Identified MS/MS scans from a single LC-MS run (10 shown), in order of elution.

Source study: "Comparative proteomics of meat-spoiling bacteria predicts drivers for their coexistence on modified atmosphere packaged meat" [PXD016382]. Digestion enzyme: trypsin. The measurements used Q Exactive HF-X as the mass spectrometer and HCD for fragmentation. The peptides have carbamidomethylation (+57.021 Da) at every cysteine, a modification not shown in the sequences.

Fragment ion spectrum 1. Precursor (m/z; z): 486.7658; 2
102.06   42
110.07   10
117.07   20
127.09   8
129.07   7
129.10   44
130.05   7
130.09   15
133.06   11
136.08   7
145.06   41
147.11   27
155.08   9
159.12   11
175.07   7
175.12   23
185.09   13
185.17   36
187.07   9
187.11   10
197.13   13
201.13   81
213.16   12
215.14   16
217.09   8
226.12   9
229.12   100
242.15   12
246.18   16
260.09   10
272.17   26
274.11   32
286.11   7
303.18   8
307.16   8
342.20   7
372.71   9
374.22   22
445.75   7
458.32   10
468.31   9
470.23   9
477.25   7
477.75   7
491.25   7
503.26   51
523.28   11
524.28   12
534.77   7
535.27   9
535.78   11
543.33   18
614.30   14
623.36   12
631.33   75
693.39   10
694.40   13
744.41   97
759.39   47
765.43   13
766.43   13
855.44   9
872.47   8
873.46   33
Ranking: {"VEIQEAQR": "99%"}
Share of listed intensity explained: 46% | Bond coverage: 7 of 7 | Stretches of unproven order: none
What each peak is:
175.12 → y1
303.18 → y2
374.22 → y3
503.26 → y4
631.33 → y5
744.41 → y6
372.71 → y6++
873.46 → y7
229.12 → b2
614.30 → y5-NH3
307.16 → y5-H2O++
855.44 → y7-H2O
201.13 → a2
242.15 → int IQ
102.06 → imm(E)

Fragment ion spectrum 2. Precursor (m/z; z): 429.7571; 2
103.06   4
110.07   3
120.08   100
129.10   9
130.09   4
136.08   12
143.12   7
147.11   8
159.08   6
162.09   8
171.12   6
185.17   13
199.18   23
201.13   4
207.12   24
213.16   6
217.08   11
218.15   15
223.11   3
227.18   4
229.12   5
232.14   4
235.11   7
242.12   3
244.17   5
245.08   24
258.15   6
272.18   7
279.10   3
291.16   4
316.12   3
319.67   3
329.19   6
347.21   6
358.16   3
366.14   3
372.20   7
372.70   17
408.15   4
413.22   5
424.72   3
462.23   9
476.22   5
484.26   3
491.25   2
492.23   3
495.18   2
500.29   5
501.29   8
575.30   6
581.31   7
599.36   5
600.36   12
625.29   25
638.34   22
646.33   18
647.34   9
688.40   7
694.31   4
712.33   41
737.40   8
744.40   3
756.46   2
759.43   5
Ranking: {"VALTETPK": "90%"}
Share of listed intensity explained: 9% | Bond coverage: 4 of 7 | Taxon: Carnobacterium divergens | Stretches of unproven order: L3-T6
What each peak is:
147.11 → y1
244.17 → y2
688.40 → y6
759.43 → y7
171.12 → b2
129.10 → y1-H2O
130.09 → y1-NH3
229.12 → y4-NH3++
143.12 → a2

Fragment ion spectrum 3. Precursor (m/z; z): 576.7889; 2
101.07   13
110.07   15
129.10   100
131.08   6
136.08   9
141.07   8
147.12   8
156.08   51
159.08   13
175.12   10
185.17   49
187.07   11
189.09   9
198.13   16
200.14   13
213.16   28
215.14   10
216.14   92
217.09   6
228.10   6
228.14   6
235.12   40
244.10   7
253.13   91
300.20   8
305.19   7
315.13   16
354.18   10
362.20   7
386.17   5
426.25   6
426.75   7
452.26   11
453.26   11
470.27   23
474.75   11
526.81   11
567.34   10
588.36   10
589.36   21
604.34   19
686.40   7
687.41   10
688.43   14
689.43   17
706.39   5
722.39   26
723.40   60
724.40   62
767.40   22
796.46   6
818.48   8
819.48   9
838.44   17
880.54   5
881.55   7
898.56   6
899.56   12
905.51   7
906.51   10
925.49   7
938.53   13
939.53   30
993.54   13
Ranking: {"ADQAYGLESAK": "90%"}
Share of listed intensity explained: 22% | Bond coverage: 6 of 10 | Stretches of unproven order: A1-D2, G6-E8, S9-A10
What each peak is:
147.12 → y1
305.19 → y3
604.34 → y6
767.40 → y7
838.44 → y8
187.07 → b2
315.13 → b3
386.17 → b4
129.10 → y1-H2O
200.14 → y2-H2O
474.75 → y9-H2O++
159.08 → a2
101.07 → imm(Q)
136.08 → imm(Y)

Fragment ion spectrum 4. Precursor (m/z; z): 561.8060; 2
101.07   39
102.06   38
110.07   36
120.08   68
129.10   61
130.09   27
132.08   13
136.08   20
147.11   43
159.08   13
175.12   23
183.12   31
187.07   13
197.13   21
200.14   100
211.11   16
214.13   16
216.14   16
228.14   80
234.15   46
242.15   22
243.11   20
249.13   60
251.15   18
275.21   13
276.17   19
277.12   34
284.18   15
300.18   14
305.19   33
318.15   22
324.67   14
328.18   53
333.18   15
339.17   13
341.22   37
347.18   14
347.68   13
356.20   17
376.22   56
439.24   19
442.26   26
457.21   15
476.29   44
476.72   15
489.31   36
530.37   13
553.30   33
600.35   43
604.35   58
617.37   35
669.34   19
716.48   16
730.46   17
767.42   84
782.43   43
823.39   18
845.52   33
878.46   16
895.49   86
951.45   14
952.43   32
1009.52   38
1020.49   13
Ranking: {"INQYQSLTR": "99%"}
Share of listed intensity explained: 30% | Bond coverage: 7 of 8 | Stretches of unproven order: S6-L7
What each peak is:
175.12 → y1
276.17 → y2
476.29 → y4
604.35 → y5
767.42 → y6
1009.52 → y8
228.14 → b2
356.20 → b3
439.24 → y7-H2O++
211.11 → b2-NH3
339.17 → b3-NH3
200.14 → a2
553.30 → precursor-NH3++
101.07 → imm(Q)
136.08 → imm(Y)

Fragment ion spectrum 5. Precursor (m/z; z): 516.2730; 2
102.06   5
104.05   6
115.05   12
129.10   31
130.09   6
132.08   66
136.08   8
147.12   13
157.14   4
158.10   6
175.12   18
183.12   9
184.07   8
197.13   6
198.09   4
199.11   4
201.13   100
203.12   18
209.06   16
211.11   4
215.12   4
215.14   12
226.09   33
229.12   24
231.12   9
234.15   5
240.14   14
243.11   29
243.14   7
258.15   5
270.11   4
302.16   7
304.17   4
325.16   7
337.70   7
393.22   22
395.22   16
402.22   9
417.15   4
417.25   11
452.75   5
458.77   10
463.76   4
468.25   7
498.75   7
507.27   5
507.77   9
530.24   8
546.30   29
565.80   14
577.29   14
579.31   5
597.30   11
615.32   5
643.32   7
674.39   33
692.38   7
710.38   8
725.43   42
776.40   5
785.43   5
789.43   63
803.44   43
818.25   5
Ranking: {"NQPGDM(ox)LLK": "90%"}
Share of listed intensity explained: 27% | Bond coverage: 3 of 8 | Stretches of unproven order: N1-Q2, G4-L8
What each peak is:
147.12 → y1
692.38 → y6
789.43 → y7
395.22 → y7++
243.11 → b2
129.10 → y1-H2O
130.09 → y1-NH3
725.43 → y7-CH4SO
226.09 → b2-NH3
215.12 → a2
104.05 → imm(M)

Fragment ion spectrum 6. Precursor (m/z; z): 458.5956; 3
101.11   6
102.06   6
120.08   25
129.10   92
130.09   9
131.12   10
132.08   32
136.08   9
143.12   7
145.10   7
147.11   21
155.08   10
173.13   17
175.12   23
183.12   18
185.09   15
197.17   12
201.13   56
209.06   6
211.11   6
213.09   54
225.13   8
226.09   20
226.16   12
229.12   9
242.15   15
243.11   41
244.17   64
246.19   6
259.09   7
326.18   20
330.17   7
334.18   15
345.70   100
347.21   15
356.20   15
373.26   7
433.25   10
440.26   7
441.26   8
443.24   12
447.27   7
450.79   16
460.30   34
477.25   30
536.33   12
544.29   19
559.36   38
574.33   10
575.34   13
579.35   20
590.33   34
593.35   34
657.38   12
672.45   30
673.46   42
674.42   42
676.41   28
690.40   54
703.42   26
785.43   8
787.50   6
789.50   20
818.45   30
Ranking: {"FQDKVVLTGNPR": "90%"}
Share of listed intensity explained: 8% | Bond coverage: 4 of 11 | Taxon: Carnobacterium divergens | Stretches of unproven order: F1-V6, G9-P11
What each peak is:
175.12 → y1
443.24 → y4
544.29 → y5
657.38 → y6
185.09 → y3-NH3++
120.08 → imm(F)

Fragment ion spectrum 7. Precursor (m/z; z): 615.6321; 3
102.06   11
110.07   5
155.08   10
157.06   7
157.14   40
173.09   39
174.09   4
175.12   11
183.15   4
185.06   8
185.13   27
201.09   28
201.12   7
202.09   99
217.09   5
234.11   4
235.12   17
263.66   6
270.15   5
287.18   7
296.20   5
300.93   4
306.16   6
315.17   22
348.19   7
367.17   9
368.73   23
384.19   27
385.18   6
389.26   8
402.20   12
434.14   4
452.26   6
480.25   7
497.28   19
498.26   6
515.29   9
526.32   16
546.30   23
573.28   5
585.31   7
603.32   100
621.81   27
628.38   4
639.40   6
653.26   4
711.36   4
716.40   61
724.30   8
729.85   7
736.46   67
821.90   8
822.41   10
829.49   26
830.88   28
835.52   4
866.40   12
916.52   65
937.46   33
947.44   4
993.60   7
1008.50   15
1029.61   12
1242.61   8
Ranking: {"LASDSEPHAPELYMER": "99%"}
Share of listed intensity explained: 21% | Bond coverage: 9 of 15 | Taxon: Carnobacterium divergens | Stretches of unproven order: S3-D4, S5-E6, P10-E11, L12-E15
What each peak is:
175.12 → y1
711.36 → y5
937.46 → y7
1008.50 → y8
573.28 → y9++
1242.61 → y10
621.81 → y10++
729.85 → y12++
830.88 → y14++
866.40 → y15++
185.13 → b2
157.14 → a2
102.06 → imm(E)
110.07 → imm(H)
Probably co-isolated: SNISLIGPTGSGK (2+, m/z 615.85): b2 202.09, b3 315.17, y4 348.19, b4 402.20, b5 515.29, y6 546.30, y7 603.32, b6 628.38, y8 716.40, y9 829.49, y10 916.52, y11 1029.61

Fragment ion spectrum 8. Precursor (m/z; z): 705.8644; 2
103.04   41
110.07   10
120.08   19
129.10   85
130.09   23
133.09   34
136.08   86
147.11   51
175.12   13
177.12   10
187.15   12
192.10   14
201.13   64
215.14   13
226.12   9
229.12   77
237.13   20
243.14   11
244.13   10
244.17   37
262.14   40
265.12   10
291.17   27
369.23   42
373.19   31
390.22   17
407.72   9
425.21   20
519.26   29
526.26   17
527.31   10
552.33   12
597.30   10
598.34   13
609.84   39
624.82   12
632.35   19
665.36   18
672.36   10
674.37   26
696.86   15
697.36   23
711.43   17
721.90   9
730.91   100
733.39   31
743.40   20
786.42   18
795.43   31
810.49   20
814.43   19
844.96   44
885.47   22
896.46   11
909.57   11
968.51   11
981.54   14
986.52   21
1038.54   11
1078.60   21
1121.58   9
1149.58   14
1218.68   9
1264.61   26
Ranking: {"RTDWLAAATYDK": "99%"}
Share of listed intensity explained: 36% | Bond coverage: 8 of 11 | Taxon: Carnobacterium divergens | Stretches of unproven order: R1-D3, W4-L5
What each peak is:
147.11 → y1
262.14 → y2
425.21 → y3
526.26 → y4
597.30 → y5
1038.54 → y9
373.19 → b3
672.36 → b5
743.40 → b6
814.43 → b7
407.72 → b7++
885.47 → b8
986.52 → b9
1149.58 → b10
1264.61 → b11
129.10 → y1-H2O
130.09 → y1-NH3
244.13 → y2-H2O
968.51 → b9-H2O
696.86 → precursor-H2O++
697.36 → precursor-NH3++
136.08 → imm(Y)

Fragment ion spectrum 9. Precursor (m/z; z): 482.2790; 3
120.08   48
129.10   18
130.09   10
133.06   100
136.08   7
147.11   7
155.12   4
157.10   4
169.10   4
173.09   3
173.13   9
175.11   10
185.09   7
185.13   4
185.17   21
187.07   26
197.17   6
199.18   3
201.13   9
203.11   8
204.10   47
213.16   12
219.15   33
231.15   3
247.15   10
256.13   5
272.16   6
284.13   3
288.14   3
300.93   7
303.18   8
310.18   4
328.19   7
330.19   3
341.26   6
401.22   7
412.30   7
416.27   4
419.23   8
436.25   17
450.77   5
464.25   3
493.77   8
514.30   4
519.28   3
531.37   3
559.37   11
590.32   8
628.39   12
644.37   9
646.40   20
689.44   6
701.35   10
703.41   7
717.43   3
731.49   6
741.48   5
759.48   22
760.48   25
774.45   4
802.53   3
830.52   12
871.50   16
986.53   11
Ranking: {"FVLVDPALADKEK": "99%"}
Share of listed intensity explained: 29% | Bond coverage: 8 of 12 | Stretches of unproven order: F1-V2, L3-V4, D10-E12
What each peak is:
147.11 → y1
519.28 → y4
590.32 → y5
703.41 → y6
774.45 → y7
871.50 → y8
436.25 → y8++
986.53 → y9
493.77 → y9++
247.15 → b2
129.10 → y1-H2O
130.09 → y1-NH3
219.15 → a2
284.13 → int DPA
328.19 → int LVD
120.08 → imm(F)

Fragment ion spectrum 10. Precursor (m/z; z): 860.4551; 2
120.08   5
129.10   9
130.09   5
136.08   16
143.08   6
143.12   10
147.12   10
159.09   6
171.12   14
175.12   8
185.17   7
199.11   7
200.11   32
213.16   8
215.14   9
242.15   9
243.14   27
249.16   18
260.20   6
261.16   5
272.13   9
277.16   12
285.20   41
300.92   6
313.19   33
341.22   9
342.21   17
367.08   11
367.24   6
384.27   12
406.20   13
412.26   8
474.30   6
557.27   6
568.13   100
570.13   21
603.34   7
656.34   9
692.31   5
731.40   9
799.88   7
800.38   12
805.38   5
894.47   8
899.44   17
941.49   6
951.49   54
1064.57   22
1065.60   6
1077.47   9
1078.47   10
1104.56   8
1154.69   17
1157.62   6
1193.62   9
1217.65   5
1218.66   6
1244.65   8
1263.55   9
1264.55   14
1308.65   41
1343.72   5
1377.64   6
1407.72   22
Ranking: {"AAGLVDEIGYQEDVIK": "99%"}
Share of listed intensity explained: 44% | Bond coverage: 13 of 15 | Taxon: Carnobacterium divergens | Stretches of unproven order: D13-V14
What each peak is:
147.12 → y1
260.20 → y2
474.30 → y4
603.34 → y5
731.40 → y6
894.47 → y7
951.49 → y8
1064.57 → y9
1193.62 → y10
1308.65 → y11
1407.72 → y12
143.08 → b2
200.11 → b3
313.19 → b4
412.26 → b5
656.34 → b7
129.10 → y1-H2O
130.09 → y1-NH3
285.20 → a4
384.27 → a5
242.15 → int AGL
341.22 → int AGLV
136.08 → imm(Y)